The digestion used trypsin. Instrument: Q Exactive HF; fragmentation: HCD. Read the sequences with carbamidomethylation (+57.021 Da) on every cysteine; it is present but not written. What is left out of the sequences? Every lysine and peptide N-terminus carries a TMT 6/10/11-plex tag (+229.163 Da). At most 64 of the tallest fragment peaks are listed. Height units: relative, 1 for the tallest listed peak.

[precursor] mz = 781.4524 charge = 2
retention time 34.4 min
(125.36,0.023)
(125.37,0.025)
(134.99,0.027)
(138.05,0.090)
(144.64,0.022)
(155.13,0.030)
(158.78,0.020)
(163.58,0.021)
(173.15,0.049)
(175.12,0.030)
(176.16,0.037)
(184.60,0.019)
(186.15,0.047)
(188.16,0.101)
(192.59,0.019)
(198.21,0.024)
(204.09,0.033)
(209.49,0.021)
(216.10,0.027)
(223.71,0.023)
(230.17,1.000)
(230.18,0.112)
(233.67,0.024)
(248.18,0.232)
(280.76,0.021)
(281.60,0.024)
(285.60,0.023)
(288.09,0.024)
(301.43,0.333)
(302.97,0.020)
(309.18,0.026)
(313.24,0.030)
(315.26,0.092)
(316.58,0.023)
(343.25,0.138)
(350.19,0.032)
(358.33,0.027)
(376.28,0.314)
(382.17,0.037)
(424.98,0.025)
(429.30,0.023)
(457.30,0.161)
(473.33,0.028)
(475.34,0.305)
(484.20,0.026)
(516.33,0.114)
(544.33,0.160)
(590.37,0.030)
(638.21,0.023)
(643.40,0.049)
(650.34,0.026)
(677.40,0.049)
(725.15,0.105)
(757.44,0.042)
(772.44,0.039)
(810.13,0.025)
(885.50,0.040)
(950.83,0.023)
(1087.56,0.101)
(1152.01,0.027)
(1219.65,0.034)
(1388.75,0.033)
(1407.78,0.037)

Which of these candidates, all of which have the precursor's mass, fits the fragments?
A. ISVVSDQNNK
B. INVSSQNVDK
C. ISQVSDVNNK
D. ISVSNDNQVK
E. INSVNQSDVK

E, peptide INSVNQSDVK. In terms of matched b and y ions, the counts are 3 for A, 6 for B, 3 for C, 5 for D and 12 for E.

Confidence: 99%
Peak annotations:
376.28 → y1+
475.34 → y2+
590.37 → y3+
677.40 → y4+
1219.65 → y9+
343.25 → b1+
457.30 → b2+
544.33 → b3+
643.40 → b4+
757.44 → b5+
885.50 → b6+
1087.56 → b8+
315.26 → a1+
429.30 → a2+
516.33 → a3+
230.17 → tag ion